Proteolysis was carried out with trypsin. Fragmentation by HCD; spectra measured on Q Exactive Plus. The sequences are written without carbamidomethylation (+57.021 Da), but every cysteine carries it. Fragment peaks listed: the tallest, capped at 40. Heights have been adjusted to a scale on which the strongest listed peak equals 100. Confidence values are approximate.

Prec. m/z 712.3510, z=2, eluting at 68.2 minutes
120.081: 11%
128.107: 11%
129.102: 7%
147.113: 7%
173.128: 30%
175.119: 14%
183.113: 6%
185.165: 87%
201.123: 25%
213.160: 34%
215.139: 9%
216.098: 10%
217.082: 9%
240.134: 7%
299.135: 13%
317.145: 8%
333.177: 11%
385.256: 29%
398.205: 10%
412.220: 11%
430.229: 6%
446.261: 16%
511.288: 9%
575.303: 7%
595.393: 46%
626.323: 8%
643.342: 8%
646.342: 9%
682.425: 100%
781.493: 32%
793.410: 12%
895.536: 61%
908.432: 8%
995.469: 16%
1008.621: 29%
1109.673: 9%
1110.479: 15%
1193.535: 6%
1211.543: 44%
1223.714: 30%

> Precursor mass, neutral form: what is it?
Multiplying (m/z − 1.00728) by 2 gives a neutral mass of 1422.687 Da.

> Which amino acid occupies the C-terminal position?
Lysine [K].

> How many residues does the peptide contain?
It has 13 residues.

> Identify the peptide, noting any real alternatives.
* VLTDSDFAELGEK (almost certain)

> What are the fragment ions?
  185.165 a2
  1211.543 y11
  213.160 b2
  995.469 y9
  446.261 y4
  793.410 y7
  120.081 immonium F
  333.177 y3
  646.342 y6
  908.432 y8
  129.102 y1-H2O
  575.303 y5
  147.113 y1
  1193.535 y11-H2O

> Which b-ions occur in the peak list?
b2.

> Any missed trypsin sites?
None were missed.

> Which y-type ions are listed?
y1, y3, y4, y5, y6, y7, y8, y9 and y11.

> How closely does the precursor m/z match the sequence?
m/z (calc) = 712.3512; error = -0.3 ppm.